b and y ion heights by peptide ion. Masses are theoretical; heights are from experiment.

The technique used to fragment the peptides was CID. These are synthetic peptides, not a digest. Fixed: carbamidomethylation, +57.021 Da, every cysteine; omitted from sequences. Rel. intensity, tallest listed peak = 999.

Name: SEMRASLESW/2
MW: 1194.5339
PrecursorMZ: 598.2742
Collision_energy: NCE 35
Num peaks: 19
205.10 270 y1
217.08 90 b2
292.13 599 y2
421.17 140 y3
452.71 20 b8(2+)
490.24 50 y8(2+)
496.23 160 b9(2+)
504.22 90 b4
534.26 100 y4
554.76 20 y9(2+)
575.26 180 b5
621.29 30 y5
662.29 160 b6
692.33 70 y6
775.38 440 b7
848.43 40 y7
904.42 999 b8
979.47 160 y8
991.45 599 b9

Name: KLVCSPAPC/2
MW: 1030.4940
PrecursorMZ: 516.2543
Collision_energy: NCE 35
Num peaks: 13
179.05 70 y1
276.10 999 y2
341.25 30 b3
347.14 40 y3
427.23 100 b8(2+)
444.19 100 y4
501.29 150 b4
531.22 70 y5
588.32 20 b5
691.25 40 y6
756.41 939 b7
790.32 20 y7
853.46 20 b8

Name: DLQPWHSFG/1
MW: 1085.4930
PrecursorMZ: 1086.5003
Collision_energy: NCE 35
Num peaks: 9
447.20 130 y4
633.28 20 y5
640.31 40 b5
730.33 999 y6
777.37 480 b6
858.39 30 y7
864.40 549 b7
971.47 330 y8
1011.47 420 b8